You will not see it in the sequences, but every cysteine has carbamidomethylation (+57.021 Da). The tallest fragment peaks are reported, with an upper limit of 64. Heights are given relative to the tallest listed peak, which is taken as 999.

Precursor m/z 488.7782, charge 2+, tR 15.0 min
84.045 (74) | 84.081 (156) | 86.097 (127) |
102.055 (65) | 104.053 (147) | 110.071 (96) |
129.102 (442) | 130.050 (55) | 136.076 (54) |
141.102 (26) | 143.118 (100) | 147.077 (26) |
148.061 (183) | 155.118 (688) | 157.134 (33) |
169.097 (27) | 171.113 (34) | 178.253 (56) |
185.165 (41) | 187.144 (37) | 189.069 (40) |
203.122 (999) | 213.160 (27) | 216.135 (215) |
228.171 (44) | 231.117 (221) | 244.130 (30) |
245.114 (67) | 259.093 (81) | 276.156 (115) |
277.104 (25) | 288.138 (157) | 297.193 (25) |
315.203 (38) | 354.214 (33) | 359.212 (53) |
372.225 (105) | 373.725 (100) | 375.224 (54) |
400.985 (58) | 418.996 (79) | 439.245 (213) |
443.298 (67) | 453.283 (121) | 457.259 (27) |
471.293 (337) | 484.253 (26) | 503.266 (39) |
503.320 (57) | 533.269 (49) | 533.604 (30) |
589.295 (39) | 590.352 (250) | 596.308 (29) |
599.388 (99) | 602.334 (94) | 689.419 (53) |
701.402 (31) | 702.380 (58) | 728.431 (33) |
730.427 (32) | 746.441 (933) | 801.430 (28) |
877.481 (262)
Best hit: VMGVSKVKE
Posterior probability: 0.99
Modifications: none; Chemical formula: C42H77N11O13S; Calculated mass: 975.5423 Da; Intensity explained: 61%; Bonds covered: 8 of 8; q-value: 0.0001; Protein match: Beta-casein (CSN2, P02666); Neutral mass: 975.542 Da; Order taken from the database: none
Fragment annotation:
- 84.045: imm E-H2O
- 84.081: imm K-NH3
- 102.055: imm E
- 104.053: imm M
- 130.050: y1-H2O
- 148.061: y1
- 189.069: internal MG
- 203.122: a2
- 216.135: internal SK
- 228.171: internal KV
- 231.117: b2
- 244.130: internal GVS
- 276.156: y2
- 288.138: b3
- 297.193: internal VSK-H2O
- 315.203: internal VSK
- 372.225: internal GVSK
- 373.725: y7^2
- 375.224: y3
- 439.245: y8^2
- 443.298: internal SKVK
- 503.320: y4
- 590.352: y5
- 602.334: b6
- 689.419: y6
- 701.402: b7
- 728.431: y7-H2O
- 746.441: y7
- 877.481: y8

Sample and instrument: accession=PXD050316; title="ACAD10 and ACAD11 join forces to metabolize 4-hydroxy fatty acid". The sample was taken from Homo sapiens. Recorded for this sample: material: cell lysate affinity pull-down; extract: anti-HA pull-down. Cleaved with Glu-C. The peptide ions were fragmented by HCD; the mass spectrometer was Orbitrap Fusion Lumos.